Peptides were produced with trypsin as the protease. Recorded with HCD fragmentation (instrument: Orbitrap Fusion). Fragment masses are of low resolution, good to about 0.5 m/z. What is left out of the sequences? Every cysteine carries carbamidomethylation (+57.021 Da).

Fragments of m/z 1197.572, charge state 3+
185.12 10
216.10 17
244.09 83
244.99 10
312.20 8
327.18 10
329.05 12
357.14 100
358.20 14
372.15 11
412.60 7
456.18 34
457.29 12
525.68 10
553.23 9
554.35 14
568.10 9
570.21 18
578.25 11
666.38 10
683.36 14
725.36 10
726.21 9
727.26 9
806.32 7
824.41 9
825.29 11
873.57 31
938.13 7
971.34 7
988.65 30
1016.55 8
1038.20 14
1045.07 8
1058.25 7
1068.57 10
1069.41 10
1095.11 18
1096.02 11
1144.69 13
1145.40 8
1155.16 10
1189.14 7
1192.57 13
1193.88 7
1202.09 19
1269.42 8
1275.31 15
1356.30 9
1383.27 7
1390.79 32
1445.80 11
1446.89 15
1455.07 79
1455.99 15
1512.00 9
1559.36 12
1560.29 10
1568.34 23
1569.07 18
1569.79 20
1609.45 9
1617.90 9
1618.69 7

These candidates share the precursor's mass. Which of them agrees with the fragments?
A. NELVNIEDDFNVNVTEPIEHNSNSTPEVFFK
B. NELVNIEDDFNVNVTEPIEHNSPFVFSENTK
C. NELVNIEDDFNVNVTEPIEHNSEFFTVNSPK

B - NELVNIEDDFNVNVTEPIEHNSPFVFSENTK. Looking at matched b and y ions, we get 21 for A, 25 for B and 21 for C.

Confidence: firm, 99%
Annotation: 216.10 is a2 | 244.09 is b2 | 357.14 is b3 | 358.20 is b3 isotope | 412.60 is y7++ | 456.18 is b4 | 457.29 is b4 isotope | 553.23 is b5-NH3 | 570.21 is b5 | 578.25 is y5 | 666.38 is b6-NH3 | 683.36 is b6 | 725.36 is y6 | 806.32 is y7-H2O | 824.41 is y7 | 873.57 is y15++ | 938.13 is y16++ | 971.34 is y8 | 988.65 is y17++ | 1038.20 is y18++ | 1068.57 is y9 | 1095.11 is y19++ | 1144.69 is y20++ | 1192.57 is y21-H2O++ | 1275.31 is y22++ | 1445.80 is y25-H2O++ | 1455.07 is y25++ | 1559.36 is y27-H2O++ | 1568.34 is y27++ | 1617.90 is y28++